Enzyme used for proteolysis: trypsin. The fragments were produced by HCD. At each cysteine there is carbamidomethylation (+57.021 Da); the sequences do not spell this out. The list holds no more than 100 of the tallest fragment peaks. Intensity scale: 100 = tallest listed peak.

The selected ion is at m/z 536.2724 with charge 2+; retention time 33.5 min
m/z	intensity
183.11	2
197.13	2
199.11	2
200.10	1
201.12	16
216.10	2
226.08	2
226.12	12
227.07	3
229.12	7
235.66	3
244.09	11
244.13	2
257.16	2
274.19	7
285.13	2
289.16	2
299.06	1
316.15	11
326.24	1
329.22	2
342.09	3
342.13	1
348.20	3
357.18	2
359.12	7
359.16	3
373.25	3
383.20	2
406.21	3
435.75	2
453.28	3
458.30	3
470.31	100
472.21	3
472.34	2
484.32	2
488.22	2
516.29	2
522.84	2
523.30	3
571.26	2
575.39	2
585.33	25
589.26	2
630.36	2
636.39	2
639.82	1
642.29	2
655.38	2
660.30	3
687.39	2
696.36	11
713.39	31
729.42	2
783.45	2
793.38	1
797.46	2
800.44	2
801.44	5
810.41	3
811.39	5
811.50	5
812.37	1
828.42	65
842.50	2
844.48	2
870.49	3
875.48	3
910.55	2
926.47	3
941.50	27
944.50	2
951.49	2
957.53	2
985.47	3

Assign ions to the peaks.
m/z 197.13: PV internal
m/z 201.12: LD-CO internal
m/z 216.10: DQ-CO internal
m/z 226.12: b2-H2O
m/z 229.12: LD internal
m/z 235.66: y4++
m/z 244.09: DQ internal
m/z 244.13: b2
m/z 257.16: y2-NH3
m/z 274.19: y2
m/z 348.20: y6-H2O++
m/z 357.18: LDQ internal
m/z 359.12: DQD internal
m/z 359.16: b3
m/z 373.25: y3
m/z 453.28: y4-NH3
m/z 470.31: y4
m/z 585.33: y5
m/z 696.36: y6-NH3
m/z 713.39: y6
m/z 810.41: y7-H2O
m/z 811.39: y7-NH3
m/z 828.42: y7
m/z 941.50: y8

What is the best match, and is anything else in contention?
(+43.01)-SLDQDPVVR, probability 0.99

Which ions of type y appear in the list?
y2, y3, y4, y5, y6, y7 and y8.

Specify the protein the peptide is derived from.
Heat shock protein 105 kDa (HSPH1, Q92598), residues 773 to 781.

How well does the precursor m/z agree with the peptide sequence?
The deviation from the calculated m/z of 536.2751 is -5.0 ppm.